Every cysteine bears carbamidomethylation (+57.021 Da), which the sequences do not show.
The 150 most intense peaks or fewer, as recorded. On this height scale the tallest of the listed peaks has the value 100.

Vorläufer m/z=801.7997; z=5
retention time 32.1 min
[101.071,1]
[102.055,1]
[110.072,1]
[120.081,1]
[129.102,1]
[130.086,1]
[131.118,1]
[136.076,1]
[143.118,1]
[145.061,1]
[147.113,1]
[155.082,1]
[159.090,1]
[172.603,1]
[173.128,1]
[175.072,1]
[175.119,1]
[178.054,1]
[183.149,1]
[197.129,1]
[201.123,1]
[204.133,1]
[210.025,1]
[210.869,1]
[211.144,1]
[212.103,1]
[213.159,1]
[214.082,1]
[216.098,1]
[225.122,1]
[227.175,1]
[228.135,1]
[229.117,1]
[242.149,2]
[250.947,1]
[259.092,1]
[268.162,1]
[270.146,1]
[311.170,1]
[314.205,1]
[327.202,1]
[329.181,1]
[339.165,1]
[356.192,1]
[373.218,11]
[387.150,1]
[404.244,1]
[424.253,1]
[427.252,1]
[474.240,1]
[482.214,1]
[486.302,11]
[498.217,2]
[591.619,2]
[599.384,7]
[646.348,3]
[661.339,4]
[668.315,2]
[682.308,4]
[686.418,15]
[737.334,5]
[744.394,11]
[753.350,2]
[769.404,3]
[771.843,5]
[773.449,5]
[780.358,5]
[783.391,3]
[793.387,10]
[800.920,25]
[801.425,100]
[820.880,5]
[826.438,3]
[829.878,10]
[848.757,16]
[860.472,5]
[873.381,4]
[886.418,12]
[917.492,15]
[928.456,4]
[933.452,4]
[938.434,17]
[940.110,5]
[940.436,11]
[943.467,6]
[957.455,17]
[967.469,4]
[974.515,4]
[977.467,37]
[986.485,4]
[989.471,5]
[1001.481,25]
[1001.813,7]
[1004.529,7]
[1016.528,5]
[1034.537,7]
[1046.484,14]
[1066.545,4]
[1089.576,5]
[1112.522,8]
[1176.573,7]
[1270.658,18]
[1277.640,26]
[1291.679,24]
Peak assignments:
102.06 → Imm-E
110.07 → Imm-H
145.06 → SG internal
155.08 → PG internal
173.13 → SL-CO internal
175.07 → SS internal
175.12 → y1
183.15 → a2
201.12 → SL internal
211.14 → b2
213.16 → VL internal
216.10 → ASG internal
227.18 → LI internal
228.14 → IN internal
268.16 → b3
314.21 → SLL internal
356.19 → y3-NH3
373.22 → y3
387.15 → PSSD internal
486.30 → y4
599.38 → y5
668.32 → b12++
686.42 → y6
771.84 → b14-NH3++
773.45 → y7
780.36 → b14++
820.88 → b15-H2O++
829.88 → b15++
848.76 → b23+++
860.47 → y8
886.42 → b16++
917.49 → y9
977.47 → b27+++
1004.53 → y10
1277.64 → y13
Peptide: IPGCNVALEHEDHSVLIINHPPTPSSDASGSSSLLPTR, 0.90
Mods: only the fixed ones
Chemical formula: C171H274N50O59S
Monoisotopic mass: 4003.9698 Da
Precursor error: -1.9 ppm
Intensity explained: 34%
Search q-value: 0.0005
Protein: DUF155 domain-containing protein (PPAR00522_LOCUS354, A0A7S0UN55)
Observed mass: 4003.962 Da
Order not shown by the fragments: I1-P2, C4-D12, H13-S14, I17-T23, P24-S25, S26-D27, P36-T37

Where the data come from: Sample origin: Polytomella sp. SAG 198.80. Protease for the digest: trypsin. Which instrument? Q Exactive HF.